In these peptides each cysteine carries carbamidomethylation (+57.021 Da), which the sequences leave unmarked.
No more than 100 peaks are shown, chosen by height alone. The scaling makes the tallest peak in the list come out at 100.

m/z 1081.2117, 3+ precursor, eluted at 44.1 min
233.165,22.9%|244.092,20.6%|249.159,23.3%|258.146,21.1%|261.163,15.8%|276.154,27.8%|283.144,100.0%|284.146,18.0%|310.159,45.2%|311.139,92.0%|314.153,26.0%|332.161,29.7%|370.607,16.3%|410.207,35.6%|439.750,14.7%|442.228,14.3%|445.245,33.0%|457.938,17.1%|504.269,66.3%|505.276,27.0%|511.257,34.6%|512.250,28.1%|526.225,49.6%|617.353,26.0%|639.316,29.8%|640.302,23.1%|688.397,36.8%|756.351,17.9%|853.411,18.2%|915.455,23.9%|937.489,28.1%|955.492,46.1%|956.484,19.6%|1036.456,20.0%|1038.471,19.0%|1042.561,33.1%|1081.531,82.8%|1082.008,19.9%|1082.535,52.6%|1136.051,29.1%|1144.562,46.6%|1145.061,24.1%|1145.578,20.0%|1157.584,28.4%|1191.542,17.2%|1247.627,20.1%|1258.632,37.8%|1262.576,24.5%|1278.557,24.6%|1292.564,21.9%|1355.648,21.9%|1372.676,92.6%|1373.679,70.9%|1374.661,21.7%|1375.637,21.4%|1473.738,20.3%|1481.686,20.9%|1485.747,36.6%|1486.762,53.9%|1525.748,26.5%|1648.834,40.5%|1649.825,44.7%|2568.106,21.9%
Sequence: YFVTPSFLPGQNELYINTDK[+226.0776]AIDLEK, fairly high, 90%
Calculated monoisotopic mass: 3240.6053 Da
Precursor mass error: +2.5 ppm
Share of listed intensity explained: 57%
Bond coverage: 14 of 25
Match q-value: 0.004
Neutral mass: 3240.613 Da
Fragment assignments: 276.15 [y2], 504.27 [y4], 617.35 [y5], 688.40 [y6], 1042.56 [y7], 1157.58 [y8], 1258.63 [y9], 1372.68 [y10], 1485.75 [y11], 1648.83 [y12], 311.14 [b2], 410.21 [b3], 511.26 [b4], 955.49 [b8], 258.15 [y2-H2O], 1355.65 [y10-NH3], 937.49 [b8-H2O], 283.14 [a2], 244.09 [internal NE], 314.15 [internal PSF-H2O], 332.16 [internal PSF], 445.25 [internal FVTP], 526.23 [internal PGQNE], 284.15 [a2 13C], 505.28 [y4 13C], 1373.68 [y10 13C], 1486.76 [y11 13C], 1649.83 [y12 13C]

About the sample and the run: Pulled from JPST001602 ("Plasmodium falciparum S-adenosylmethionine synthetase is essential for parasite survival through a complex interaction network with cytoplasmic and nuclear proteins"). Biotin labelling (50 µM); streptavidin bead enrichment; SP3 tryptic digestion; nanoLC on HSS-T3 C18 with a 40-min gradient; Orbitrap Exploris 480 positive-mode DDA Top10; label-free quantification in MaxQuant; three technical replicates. For digestion, trypsin was used. Ion dissociation was performed by HCD.